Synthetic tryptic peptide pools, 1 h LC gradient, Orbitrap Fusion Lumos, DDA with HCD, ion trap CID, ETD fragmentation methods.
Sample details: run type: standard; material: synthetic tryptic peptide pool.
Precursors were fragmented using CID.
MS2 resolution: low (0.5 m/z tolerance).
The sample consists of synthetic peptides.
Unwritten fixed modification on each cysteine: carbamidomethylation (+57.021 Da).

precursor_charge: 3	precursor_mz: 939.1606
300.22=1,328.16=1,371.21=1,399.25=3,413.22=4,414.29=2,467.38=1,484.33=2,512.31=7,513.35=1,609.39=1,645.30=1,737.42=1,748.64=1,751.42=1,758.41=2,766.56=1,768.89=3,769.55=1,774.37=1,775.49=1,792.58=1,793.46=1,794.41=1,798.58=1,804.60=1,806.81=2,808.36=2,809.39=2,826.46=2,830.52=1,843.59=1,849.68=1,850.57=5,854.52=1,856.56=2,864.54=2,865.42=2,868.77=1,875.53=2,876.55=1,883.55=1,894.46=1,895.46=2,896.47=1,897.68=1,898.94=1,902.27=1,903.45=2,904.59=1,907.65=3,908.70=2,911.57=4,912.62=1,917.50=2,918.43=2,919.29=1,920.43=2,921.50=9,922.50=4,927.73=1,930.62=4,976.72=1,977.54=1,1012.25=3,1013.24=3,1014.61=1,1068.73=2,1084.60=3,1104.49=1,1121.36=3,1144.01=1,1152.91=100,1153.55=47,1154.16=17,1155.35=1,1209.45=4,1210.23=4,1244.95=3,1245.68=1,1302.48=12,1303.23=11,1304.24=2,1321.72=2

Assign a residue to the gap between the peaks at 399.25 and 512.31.
Observed difference: 113.06. Matching residue: leucine or isoleucine (L/I). Residue mass: 113.08.

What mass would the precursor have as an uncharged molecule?
That works out to 2814.460 Da: (m/z − 1.00728) × 3.

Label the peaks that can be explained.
{"399.25": "b4", "484.33": "a5", "512.31": "b5", "513.35": "b5 M+1", "768.89": "y20^3+", "864.54": "b9", "911.57": "y7", "912.62": "y7 M+1", "1012.25": "y17^2+", "1152.91": "y20^2+", "1209.45": "y21^2+", "1244.95": "y22^2+", "1302.48": "y23^2+"}

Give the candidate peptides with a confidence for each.
LVDAIPALADELVM[Oxidation]EHGNLMEHLLR
P(correct): 0.85